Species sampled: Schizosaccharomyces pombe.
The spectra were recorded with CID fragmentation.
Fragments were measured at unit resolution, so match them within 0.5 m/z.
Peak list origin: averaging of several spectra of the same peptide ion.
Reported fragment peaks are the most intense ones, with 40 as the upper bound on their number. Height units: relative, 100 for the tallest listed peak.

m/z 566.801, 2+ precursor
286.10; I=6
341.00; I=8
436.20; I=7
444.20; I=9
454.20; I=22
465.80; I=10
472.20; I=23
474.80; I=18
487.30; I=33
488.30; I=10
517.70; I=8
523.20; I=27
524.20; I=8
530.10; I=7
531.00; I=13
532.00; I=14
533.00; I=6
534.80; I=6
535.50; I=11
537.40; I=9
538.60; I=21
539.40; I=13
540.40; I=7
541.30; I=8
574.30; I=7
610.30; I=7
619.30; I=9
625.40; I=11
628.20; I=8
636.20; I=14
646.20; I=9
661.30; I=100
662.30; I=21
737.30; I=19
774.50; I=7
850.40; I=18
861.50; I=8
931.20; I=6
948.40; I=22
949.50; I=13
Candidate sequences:
1) AISSLSSPSGAR (prob. 0.99)
Mods: none; Theoretical neutral mass: 1131.5884 Da; Intensity explained: 56%; Backbone bonds with an ion: 5 of 11; Organism: Schizosaccharomyces pombe; Stretches of unproven order: A1-I2, S4-L5, P8-R12
Ion assignments: 487.30 y5, 574.30 y6, 661.30 y7, 861.50 y9, 948.40 y10, 474.80 y10(2+), 472.20 b5, 646.20 b7, 286.10 y3-NH3, 465.80 y10-H2O(2+), 454.20 b5-H2O, 541.30 b6-H2O, 628.20 b7-H2O, 444.20 a5, 488.30 y5 iso1, 662.30 y7 iso1, 949.50 y10 iso1